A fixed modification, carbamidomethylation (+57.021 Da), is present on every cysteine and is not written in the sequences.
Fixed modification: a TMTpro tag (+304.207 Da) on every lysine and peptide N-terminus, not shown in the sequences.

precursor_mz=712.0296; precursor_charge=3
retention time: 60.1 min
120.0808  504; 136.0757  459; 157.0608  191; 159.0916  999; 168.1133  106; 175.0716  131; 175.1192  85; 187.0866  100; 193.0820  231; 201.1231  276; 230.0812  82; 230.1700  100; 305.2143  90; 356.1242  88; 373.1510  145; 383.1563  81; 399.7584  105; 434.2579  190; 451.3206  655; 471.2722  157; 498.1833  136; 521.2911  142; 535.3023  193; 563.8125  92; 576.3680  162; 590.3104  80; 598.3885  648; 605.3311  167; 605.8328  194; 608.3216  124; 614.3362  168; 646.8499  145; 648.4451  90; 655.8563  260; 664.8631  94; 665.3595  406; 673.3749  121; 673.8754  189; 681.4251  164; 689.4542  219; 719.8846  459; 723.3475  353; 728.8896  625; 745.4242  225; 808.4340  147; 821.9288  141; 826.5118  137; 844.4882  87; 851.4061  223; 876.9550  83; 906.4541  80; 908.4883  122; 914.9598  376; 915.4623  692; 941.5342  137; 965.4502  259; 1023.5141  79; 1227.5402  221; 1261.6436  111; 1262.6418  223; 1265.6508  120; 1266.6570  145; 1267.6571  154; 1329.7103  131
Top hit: AVTLHDQGTTQWADLSS, 0.99
PTMs: only the fixed ones
Formula: C86[13C]7H145N23[15N]2O32
Theoretical neutral mass: 2133.0663 Da
Error: +0.3 ppm
Cleavages seen: 12 of 16
Organism: Mus musculus
Measured neutral mass: 2133.067 Da
Residues the ladder does not order: A1-T3, A13-D14
Annotation:
120.0808  504 ?; 136.0757  459 ?; 157.0608  191 ?; 159.0916  999 imm(W); 168.1133  106 ?; 175.0716  131 y2-H2O; 175.1192  85 ?; 187.0866  100 ?; 193.0820  231 y2; 201.1231  276 ?; 230.0812  82 ?; 230.1700  100 ?; 305.2143  90 whole tag; 356.1242  88 ?; 373.1510  145 int WAD; 383.1563  81 ?; 399.7584  105 ?; 434.2579  190 ?; 451.3206  655 ?; 471.2722  157 b6++; 498.1833  136 ?; 521.2911  142 ?; 535.3023  193 b7++; 563.8125  92 b8++; 576.3680  162 b3; 590.3104  80 ?; 598.3885  648 ?; 605.3311  167 b9-H2O++; 605.8328  194 b9-H2O++ isotope; 608.3216  124 ?; 614.3362  168 b9++; 646.8499  145 ?; 648.4451  90 ?; 655.8563  260 b10-H2O++; 664.8631  94 b10++; 665.3595  406 ?; 673.3749  121 ?; 673.8754  189 ?; 681.4251  164 ?; 689.4542  219 b4; 719.8846  459 b11-H2O++; 723.3475  353 ?; 728.8896  625 b11++; 745.4242  225 ?; 808.4340  147 ?; 821.9288  141 b12++; 826.5118  137 b5; 844.4882  87 ?; 851.4061  223 ?; 876.9550  83 ?; 906.4541  80 b14-NH3++; 908.4883  122 ?; 914.9598  376 b14++; 915.4623  692 b14++ isotope; 941.5342  137 b6; 965.4502  259 ?; 1023.5141  79 ?; 1227.5402  221 ?; 1261.6436  111 ?; 1262.6418  223 ?; 1265.6508  120 ?; 1266.6570  145 ?; 1267.6571  154 ?; 1329.7103  131 ?

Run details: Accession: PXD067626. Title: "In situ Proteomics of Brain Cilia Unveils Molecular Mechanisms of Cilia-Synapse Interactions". Sample organism: Mus musculus. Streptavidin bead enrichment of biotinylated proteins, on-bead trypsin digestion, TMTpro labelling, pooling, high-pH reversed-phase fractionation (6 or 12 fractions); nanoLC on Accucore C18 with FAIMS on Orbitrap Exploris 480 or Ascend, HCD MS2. Conditions of this sample: extract: streptavidin-enriched biotinylated proteins; fraction: fraction 5. Proteolysis: trypsin. Fragmentation | HCD.